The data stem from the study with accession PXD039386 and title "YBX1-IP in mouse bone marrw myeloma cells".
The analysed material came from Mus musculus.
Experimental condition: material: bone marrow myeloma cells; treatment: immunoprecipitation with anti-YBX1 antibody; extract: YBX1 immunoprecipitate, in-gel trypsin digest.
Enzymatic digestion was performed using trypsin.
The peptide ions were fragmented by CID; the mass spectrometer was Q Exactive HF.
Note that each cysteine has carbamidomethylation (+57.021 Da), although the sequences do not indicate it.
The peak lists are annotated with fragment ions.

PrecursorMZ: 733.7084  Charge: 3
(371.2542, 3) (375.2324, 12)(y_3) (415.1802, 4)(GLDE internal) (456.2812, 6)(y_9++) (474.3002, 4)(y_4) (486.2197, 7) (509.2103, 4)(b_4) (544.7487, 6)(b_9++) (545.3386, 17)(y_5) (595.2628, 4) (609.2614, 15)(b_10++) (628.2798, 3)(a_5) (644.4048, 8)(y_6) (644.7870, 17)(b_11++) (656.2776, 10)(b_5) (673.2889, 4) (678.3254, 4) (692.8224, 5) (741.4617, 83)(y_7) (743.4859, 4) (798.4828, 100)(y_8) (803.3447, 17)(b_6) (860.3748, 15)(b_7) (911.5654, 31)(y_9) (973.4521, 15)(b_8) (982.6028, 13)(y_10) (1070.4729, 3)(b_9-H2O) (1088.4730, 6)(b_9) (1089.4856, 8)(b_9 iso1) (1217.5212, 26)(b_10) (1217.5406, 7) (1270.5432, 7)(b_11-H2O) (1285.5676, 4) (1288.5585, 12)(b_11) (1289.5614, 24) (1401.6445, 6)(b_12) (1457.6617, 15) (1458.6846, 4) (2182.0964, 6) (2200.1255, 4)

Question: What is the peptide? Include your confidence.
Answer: {"EHQNFFGLDEALGPVAVSLR": "99%"}

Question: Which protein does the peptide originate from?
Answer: Signal-induced proliferation-associated protein 1 (Sipa1, P46062), residues 223 to 242.

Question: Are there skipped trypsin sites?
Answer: Count: 0.